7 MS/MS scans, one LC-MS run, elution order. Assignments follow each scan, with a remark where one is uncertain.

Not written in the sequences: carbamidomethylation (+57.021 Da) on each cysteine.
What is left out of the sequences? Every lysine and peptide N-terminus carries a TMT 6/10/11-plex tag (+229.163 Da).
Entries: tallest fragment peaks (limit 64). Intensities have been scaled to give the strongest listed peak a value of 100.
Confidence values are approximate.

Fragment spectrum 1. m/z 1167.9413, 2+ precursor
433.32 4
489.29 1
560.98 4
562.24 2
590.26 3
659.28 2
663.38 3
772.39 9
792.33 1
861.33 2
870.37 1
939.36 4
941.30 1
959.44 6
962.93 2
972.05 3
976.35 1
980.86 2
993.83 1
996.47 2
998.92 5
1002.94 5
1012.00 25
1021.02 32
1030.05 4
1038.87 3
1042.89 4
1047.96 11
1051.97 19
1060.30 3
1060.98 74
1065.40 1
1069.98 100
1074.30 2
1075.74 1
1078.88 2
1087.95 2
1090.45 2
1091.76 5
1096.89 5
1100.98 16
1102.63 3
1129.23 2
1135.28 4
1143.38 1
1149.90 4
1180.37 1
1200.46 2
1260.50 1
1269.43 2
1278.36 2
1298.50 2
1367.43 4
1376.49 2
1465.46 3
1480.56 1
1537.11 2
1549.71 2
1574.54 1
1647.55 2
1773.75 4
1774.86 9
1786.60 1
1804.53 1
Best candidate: ASTTS[Phospho]LS[Phospho]GS[Phospho]DS[Phospho]ETEGK
Assignment confidence: 0.85
Competing matches: something unlisted [0.15]
Precursor mass error: -3.5 ppm
Protein's organism: Homo sapiens
Stretches of unproven order: A1-T4, S5-L6, G8-D10, S11-E12, G15-K16
Peak annotations:
433.32 y2
590.26 b4
659.28 b5-H3PO4
663.38 y4
772.39 b6-H3PO4
861.33 y6-H3PO4
939.36 b7-H3PO4
959.44 y6
996.47 b8-H3PO4
1200.46 y9-H3PO4
1278.36 b10-H3PO4
1298.50 y9
1367.43 y10-H3PO4
1376.49 b10
1465.46 y10
1480.56 y11-H3PO4
1574.54 b12-H3PO4
1647.55 y12-H3PO4
1773.75 b13
1804.53 b14-H3PO4

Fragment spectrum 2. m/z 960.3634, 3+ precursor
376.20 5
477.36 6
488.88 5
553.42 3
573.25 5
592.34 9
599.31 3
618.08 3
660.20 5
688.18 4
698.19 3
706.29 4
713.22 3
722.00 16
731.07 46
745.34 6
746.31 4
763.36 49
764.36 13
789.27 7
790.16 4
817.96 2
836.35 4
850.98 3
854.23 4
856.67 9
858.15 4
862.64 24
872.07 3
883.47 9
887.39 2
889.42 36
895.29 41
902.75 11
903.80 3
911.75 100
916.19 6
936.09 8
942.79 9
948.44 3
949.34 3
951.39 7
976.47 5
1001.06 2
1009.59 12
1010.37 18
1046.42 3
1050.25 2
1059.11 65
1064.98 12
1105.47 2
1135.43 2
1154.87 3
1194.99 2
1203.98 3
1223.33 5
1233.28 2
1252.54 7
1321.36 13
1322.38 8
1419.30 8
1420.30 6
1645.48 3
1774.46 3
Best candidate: DDAEES[Phospho]S[Phospho]S[Phospho]EPEEENVGNDTK
Assignment confidence: 0.98
Precursor mass error: -2.7 ppm
Protein's organism: Homo sapiens
Stretches of unproven order: D1-E4, S6-E9, P10-E11, N14-V15
Peak annotations:
376.20 y1
477.36 y2
488.88 y7++
553.42 y8++
592.34 y3
660.20 b4
706.29 y4
722.00 y11-H2O++
731.07 y11++
745.34 y5-H2O
763.36 y5
764.36 y5 iso1
789.27 b5
790.16 b5 iso1
976.47 y7
1009.59 b14++ or b15-H3PO4++
1059.11 b15++
1105.47 y8
1135.43 b17-H2O++
1252.54 b19++
1321.36 b9-H3PO4
1322.38 b9-H3PO4 iso1
1419.30 b9
1420.30 b9 iso1
1645.48 b11
1774.46 b12

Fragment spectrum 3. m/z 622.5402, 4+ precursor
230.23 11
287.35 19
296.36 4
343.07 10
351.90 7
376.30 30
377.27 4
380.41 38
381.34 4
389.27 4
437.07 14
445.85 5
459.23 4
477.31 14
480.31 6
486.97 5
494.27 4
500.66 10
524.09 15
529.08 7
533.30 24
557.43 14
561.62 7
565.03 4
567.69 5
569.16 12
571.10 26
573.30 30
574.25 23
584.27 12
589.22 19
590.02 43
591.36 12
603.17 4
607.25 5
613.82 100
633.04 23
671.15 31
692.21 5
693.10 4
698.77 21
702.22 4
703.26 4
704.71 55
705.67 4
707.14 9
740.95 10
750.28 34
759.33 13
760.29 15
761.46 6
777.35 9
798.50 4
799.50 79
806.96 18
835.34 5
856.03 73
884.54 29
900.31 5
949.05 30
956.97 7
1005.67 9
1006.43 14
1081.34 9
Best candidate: TRS[Phospho]RS[Phospho]PES[Phospho]QVIGENTK
Assignment confidence: 0.50
Competing matches: T[Phospho]RSRS[Phospho]PES[Phospho]QVIGENTK [0.25]; T[Phospho]RS[Phospho]RS[Phospho]PESQVIGENTK [0.20]
Positional isomers that this scan does not fully resolve.
Protein's organism: Homo sapiens
Peak annotations under the best match:
296.36 y3++
376.30 y1
377.27 y1 iso1
389.27 y5++
445.85 y6++
477.31 y2
533.30 b10+++
571.10 b11+++
590.02 b12+++
591.36 y3
633.04 b13+++
671.15 b14+++
704.71 b15+++
707.14 y11-H3PO4++ or y10++
740.95 b9-H2O++
750.28 b9++ or b10-H3PO4++
759.33 y5-H2O
777.35 y5
799.50 b10++
806.96 b11-H3PO4++
835.34 b12-H3PO4++
856.03 b11++
884.54 b12++
949.05 b13++
956.97 b14-H3PO4++

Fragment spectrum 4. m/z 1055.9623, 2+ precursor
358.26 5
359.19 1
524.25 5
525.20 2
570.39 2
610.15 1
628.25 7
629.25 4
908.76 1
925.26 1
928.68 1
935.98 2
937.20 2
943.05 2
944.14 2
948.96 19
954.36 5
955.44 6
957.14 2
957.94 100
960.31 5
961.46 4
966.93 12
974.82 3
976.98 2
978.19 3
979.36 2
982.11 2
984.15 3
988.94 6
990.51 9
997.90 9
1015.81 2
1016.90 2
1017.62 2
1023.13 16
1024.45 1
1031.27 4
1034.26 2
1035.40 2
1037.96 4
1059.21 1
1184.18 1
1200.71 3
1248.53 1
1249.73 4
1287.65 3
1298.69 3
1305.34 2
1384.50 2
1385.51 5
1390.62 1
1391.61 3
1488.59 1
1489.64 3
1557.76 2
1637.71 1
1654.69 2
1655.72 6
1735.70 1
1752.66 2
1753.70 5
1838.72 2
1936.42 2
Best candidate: QPS[Phospho]PSHDGSLS[Phospho]PLQDR at M+1
Assignment confidence: 0.85
Competing matches: QPS[Phospho]PSHDGS[Phospho]LSPLQDR at M+1 [0.10]
Positional isomers that this scan does not fully resolve.
Protein's organism: Homo sapiens
Stretches of unproven order: S3-P4, S5-S11, P12-R16
Peak annotations under the best match:
358.26 b1
359.19 b1 iso1
524.25 b3-H3PO4
525.20 b3-H3PO4 iso1
628.25 y5
954.36 y9-H3PO4
960.31 b7-H3PO4
961.46 b7-H3PO4 iso1
1017.62 b8-H3PO4
1035.40 y9-NH3
1298.69 b10-NH3
1384.50 b11-H3PO4
1390.62 y13-H3PO4
1391.61 y12
1557.76 y14-H3PO4
1654.69 y15-H3PO4
1655.72 y14

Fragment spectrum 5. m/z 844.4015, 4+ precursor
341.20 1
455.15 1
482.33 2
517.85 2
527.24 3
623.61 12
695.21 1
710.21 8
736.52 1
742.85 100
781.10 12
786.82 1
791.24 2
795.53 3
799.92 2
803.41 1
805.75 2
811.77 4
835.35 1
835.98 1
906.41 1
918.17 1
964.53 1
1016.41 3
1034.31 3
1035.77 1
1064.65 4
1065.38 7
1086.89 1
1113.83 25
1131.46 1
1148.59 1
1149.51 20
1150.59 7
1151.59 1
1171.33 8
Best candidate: PQPAPADGADPPPAEEPEARPDGEGS[Phospho]PGK
Assignment confidence: 0.90
Precursor mass error: -3.0 ppm
Protein's organism: Homo sapiens
Stretches of unproven order: P1-G8, P12-K29
Peak annotations:
482.33 b8++
710.21 y19-H3PO4+++ or y18+++
742.85 y19+++
781.10 y20+++
811.77 b15-H2O++
1034.31 b9
1064.65 y19-H3PO4++
1065.38 y18++
1113.83 y19++
1149.51 b10
1150.59 b10 iso1
1171.33 y20++

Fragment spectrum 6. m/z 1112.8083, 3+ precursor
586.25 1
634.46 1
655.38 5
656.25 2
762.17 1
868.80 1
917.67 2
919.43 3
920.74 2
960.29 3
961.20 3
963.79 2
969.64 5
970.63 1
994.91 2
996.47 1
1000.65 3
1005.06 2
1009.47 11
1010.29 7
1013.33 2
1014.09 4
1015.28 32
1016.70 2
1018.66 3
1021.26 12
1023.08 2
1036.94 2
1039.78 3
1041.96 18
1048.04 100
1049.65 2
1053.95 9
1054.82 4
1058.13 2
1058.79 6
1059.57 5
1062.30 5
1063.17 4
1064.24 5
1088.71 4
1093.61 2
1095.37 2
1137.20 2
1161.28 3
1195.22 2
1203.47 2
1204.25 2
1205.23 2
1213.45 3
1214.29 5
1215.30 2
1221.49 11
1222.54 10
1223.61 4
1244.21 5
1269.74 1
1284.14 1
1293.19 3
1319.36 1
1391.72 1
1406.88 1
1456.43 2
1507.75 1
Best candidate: VTRS[Phospho]PS[Phospho]PVPQEEHS[Phospho]DPEMTEEEK
Assignment confidence: 0.60
Competing matches: VTRS[Phospho]PS[Phospho]PVPQEEHSDPEMT[Phospho]EEEK [0.10]; something unlisted [0.30]
Positional isomers that this scan does not fully resolve.
Peak annotations under the best match:
655.38 b4-H3PO4
656.25 b4-H3PO4 iso1
919.43 b6-H3PO4
1009.47 b15-H3PO4++
1016.70 b7-H3PO4
1213.45 b8
1221.49 y8
1222.54 y8 iso1

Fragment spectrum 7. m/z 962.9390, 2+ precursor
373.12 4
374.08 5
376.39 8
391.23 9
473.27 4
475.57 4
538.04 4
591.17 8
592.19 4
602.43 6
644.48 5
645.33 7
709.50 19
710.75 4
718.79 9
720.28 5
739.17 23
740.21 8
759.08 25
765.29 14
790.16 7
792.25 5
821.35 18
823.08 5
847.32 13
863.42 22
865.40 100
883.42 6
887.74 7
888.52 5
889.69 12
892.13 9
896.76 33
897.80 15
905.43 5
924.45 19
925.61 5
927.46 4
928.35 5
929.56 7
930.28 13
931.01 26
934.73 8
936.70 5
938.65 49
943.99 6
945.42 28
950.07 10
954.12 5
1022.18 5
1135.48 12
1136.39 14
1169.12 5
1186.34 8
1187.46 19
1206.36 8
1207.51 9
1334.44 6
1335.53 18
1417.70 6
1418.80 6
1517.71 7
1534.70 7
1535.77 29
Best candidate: SSS[Phospho]PAPADIAQTVQED
Assignment confidence: 0.60
Competing matches: SS[Phospho]SPAPADIAQTVQED [0.15]; something unlisted [0.25]
Positional isomers that this scan does not fully resolve.
Peak annotations under the best match:
373.12 y3-H2O
374.08 y3-NH3
376.39 a2
391.23 y3
473.27 b3-H3PO4
591.17 y5
739.17 b5
740.21 b5 iso1
924.45 b8-H3PO4
925.61 b8-H3PO4 iso1
954.12 precursor-H2O++
1135.48 b9
1186.34 y11
1206.36 b10
1334.44 b11
1417.70 b12-H2O
1418.80 b12-NH3
1517.71 b13-NH3
1534.70 b13

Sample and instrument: The sample was obtained from Homo sapiens. The study examines how short (3 h) amino acid withdrawal remodels the phosphoproteome of cytosolic and nuclear fractions of HEK293T cells. Fractionated samples from fed and starved cells were combined by TMT labelling, enriched for phosphopeptides and split into high-pH fractions. Conditions of this sample: strain: HEK293T; material: cells; extract: phosphopeptide enrichment (Fe-NTA); fraction: 2. The sample was digested using trypsin. Fragmentation: CID; instrument: Orbitrap Fusion Lumos. Expect fragment mass errors of up to 0.5 m/z.